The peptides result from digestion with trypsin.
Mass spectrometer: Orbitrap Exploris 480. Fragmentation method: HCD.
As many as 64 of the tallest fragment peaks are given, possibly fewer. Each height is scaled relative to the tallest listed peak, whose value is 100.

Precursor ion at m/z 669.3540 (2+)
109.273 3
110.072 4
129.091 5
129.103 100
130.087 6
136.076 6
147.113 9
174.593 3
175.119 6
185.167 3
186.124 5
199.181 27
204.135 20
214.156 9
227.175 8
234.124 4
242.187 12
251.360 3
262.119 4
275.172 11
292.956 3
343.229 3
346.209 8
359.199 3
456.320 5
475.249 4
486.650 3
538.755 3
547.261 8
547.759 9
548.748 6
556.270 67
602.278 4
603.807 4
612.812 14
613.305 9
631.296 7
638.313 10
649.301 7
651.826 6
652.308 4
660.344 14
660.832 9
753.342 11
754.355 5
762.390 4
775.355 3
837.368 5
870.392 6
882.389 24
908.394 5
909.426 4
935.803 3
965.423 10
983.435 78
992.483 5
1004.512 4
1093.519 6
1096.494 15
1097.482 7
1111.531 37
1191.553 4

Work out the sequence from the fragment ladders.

Charge 2+ and m/z 669.3540 put the neutral mass of the precursor at 1336.693 Da.

y ions: C-terminus first, starting mass water plus a proton (19.018):
y1 147.113: +128.095 = K
y2 204.135: +57.022 = G
y3 275.172: +71.037 = A
y4 346.209: +71.037 = A
y5 475.249: +129.040 = E
y6 638.313: +163.064 = Y
y7 753.342: +115.029 = D
y8 882.389: +129.047 = E
y9 983.435: +101.046 = T
y10 1111.531: +128.096 = K
From the last y ion to the intact peptide (MH+): 226.17 = maybe L/I + L/I

Reading from the N-terminal end, the b series starts at a proton (1.007):
b2 227.175: +226.168 = maybe L/I + L/I
b4 456.320: +229.145 = possibly K + T

Together the steps give <gap 226.168>KTEDYEAAGK, with each open stretch written as its mass.

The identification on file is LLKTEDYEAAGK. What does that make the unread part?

- LL: calculated 226.168, observed 226.168
Peptide mass: 1336.687 Da (calculated).

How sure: 99%
Peaks accounted for:
ion	m/z
y1-H2O	129.10
y1-NH3	130.09
imm. Y	136.08
y1	147.11
y2-H2O	186.12
a2	199.18
y2	204.14
b2	227.18
int(LK)	242.19
y3	275.17
y4	346.21
b4	456.32
y5	475.25
y10-H2O++	547.26
y10-NH3++	547.76
y10++	556.27
y11-H2O++	603.81
y11++	612.81
y6	638.31
p-H2O++	660.34
p-NH3++	660.83
y7	753.34
y8	882.39
y9-H2O	965.42
y9	983.44
y10-H2O	1093.52
y10	1111.53